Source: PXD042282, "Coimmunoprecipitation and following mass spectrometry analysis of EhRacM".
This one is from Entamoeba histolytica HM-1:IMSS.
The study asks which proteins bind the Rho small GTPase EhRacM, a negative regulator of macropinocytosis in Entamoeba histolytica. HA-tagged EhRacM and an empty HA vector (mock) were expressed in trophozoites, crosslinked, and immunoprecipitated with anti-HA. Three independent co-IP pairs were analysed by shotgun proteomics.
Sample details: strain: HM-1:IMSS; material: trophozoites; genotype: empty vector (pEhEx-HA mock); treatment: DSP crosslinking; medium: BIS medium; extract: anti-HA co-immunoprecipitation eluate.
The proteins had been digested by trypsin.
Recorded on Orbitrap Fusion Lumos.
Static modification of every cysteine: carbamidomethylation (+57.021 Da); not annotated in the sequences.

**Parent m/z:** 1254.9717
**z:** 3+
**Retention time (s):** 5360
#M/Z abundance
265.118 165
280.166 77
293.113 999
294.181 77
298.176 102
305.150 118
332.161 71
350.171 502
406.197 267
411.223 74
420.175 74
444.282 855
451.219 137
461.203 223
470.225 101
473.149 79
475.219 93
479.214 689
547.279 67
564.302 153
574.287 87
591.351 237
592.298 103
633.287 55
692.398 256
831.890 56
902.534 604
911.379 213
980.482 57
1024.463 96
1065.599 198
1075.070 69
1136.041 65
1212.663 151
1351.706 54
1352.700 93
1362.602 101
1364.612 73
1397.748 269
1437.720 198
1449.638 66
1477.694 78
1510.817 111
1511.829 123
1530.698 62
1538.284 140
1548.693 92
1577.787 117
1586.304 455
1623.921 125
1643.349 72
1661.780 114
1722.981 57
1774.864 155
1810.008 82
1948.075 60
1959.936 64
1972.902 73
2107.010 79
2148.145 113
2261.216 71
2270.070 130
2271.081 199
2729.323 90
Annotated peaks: 265.12 internal YE-CO; 280.17 internal LPS-H2O; 293.11 internal YE; 298.18 internal LPS; 332.16 b3-H2O; 350.17 b3; 406.20 internal YEL; 444.28 y4; 451.22 a4; 461.20 b4-H2O; 470.23 internal PSIGD; 479.21 b4; 564.30 a5; 574.29 b5-H2O; 591.35 y5; 592.30 b5; 633.29 internal PSIGDY; 692.40 y6; 902.53 y8; 1065.60 y9; 1212.66 y10; 1351.71 y24^2; 1397.75 y12; 1437.72 y26^2; 1577.79 b29-H2O^2; 1586.30 y29^2; 1623.92 y14; 1722.98 y15; 1810.01 y16; 2148.15 y20; 2261.22 y21
Ranking:
* SVYELPSIGDYYDIGGSHSVLLGQFYPITFPISK - 99%
Formula: C178H260N38O52
Calculated mass: 3761.8869 Da
Precursor mass error: +1.7 ppm
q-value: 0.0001
Neutral mass: 3761.893 Da